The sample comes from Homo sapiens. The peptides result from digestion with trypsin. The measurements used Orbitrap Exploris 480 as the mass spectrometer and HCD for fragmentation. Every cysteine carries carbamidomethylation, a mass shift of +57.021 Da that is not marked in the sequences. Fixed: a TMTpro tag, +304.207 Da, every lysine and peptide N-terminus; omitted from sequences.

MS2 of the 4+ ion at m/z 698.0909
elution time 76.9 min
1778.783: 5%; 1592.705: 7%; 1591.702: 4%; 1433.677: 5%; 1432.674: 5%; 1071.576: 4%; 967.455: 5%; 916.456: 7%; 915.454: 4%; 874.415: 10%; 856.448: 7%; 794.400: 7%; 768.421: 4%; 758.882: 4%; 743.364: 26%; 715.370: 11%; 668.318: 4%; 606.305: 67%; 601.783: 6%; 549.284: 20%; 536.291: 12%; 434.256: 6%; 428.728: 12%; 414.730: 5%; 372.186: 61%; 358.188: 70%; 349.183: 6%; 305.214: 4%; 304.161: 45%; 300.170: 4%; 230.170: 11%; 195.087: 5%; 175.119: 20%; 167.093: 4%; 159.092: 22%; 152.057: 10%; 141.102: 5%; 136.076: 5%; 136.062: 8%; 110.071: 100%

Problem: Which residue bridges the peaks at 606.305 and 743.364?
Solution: The peaks are 137.059 apart, matching histidine (H) with residue mass 137.059.

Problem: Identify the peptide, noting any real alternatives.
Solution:
- EDGHLWCATTQDYGKDER | 0.99

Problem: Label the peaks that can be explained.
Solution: 175.119 y(1), 304.161 y(2), 1071.576 y(6), 536.291 y(6)²⁺, 758.882 y(10)²⁺, 794.400 y(11)²⁺, 874.415 y(12)²⁺, 967.455 y(13)²⁺, 434.256 b(1), 549.284 b(2), 606.305 b(3), 743.364 b(4), 372.186 b(4)²⁺, 856.448 b(5), 428.728 b(5)²⁺, 601.783 b(7)²⁺, 715.370 a(4), 167.093 internal GH-CO, 195.087 internal GH, 300.170 internal LW, 768.421 internal DYGK, 110.071 imm H, 136.076 imm Y, 159.092 imm W, 305.214 tag ion